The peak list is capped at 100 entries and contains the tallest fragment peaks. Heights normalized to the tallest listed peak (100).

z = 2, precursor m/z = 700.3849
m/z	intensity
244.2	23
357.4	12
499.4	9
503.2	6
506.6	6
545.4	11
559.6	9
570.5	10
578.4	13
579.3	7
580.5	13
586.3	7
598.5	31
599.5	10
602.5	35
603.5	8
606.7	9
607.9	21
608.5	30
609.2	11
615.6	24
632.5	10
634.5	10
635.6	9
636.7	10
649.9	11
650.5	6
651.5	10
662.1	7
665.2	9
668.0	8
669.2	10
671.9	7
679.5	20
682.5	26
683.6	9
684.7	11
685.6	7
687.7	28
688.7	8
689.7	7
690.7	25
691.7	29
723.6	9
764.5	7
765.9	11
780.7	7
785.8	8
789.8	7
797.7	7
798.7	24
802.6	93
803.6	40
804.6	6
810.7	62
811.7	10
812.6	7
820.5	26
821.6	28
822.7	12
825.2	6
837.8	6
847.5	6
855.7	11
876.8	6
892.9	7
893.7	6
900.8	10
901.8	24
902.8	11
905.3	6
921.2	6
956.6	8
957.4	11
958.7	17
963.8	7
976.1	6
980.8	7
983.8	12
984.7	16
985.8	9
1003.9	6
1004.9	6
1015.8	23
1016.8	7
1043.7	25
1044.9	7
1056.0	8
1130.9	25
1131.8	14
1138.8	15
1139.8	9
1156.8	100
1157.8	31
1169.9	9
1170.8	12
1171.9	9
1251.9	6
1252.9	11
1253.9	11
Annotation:
- y2 +PK, 244.2
- y5 +GMI, 545.4
- y6 +G, 602.5
- y8 +VT, 802.6
- y9 +V, 901.8
- y10 +G, 958.7
- y11 +G, 1015.8
- y12 +D, 1130.9
- y13^2+ +V, 615.6
- b6, 499.4
- b7 +V, 598.5
- b9 +VT, 798.7
- b10 +G, 855.7
- b12 +GM, 1043.7
- b13 +I, 1156.8
- b7-H2O, 580.5
- b8-H2O, 679.5
- b9-H2O, 780.7
- b13-H2O, 1138.8
- a7, 570.5
- y3 or a4, 357.4
- parent-H2O^2+, 691.7
- b7 isotope, 599.5
- y6 isotope, 603.5
- y8 isotope, 803.6
- y9 isotope, 902.8
- y11 isotope, 1016.8
- b12 isotope, 1044.9
- y12 isotope, 1131.8
- b13-H2O isotope, 1139.8
- b13 isotope, 1157.8
Suggested sequence: GLVDGGVVTGGMIPK
Confidence: confident, 99%
Modifications: none
Bonds covered: 10 of 14
Order not fixed by the main ion series: G1-L2, V8-T9, G11-M12, P14-K15

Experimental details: The specimen is from Selaginella moellendorffii. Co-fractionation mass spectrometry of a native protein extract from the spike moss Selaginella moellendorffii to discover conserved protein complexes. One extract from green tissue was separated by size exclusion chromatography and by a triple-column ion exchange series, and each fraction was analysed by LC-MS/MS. Recorded for this sample: run type: fraction series; material: green tissue; extract: native protein extract, size exclusion chromatography; fraction: SEC fraction 26. The sample was digested using trypsin. Recorded on Orbitrap Fusion Lumos. Fragment m/z values are accurate only to about 0.5.